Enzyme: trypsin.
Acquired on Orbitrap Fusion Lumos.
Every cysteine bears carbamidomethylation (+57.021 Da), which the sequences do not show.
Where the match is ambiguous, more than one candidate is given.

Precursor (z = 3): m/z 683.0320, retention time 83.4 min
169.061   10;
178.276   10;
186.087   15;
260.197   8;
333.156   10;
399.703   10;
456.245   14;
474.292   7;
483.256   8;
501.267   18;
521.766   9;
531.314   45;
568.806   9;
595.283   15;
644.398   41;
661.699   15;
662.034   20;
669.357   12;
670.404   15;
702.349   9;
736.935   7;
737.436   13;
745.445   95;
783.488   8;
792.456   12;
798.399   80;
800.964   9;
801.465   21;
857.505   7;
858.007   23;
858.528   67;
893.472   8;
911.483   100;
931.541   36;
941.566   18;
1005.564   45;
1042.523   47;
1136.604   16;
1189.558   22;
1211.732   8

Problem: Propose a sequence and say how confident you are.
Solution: KGDLSPAELMM[Oxidation]LTIGDVIK 0.99

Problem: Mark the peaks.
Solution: {"911.48": "b9", "745.45": "y7", "798.40": "b8", "858.53": "y8", "1042.52": "b10", "1005.56": "y9", "531.31": "y5", "644.40": "y6", "1189.56": "b11", "662.03": "precursor-CH4SO 3+ 13C", "501.27": "b5", "941.57": "y9-CH4SO", "1136.60": "y10", "595.28": "b11 2+", "661.70": "precursor-CH4SO 3+", "456.25": "b9 2+", "669.36": "b7", "399.70": "b8 2+", "568.81": "y10 2+", "702.35": "b13 2+", "521.77": "b10 2+", "893.47": "b9-H2O", "260.20": "y2", "483.26": "b5-H2O", "474.29": "y4"}

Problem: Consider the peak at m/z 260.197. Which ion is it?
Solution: The peak at m/z 260.197 is assigned to y2, which represents the last 2 residues (IK), charge 1+.

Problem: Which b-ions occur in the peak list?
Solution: b5, b7, b8, b9, b10, b11 and b13.

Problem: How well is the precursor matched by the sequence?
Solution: A theoretical m/z of 683.0320 puts the error at 0.0 ppm.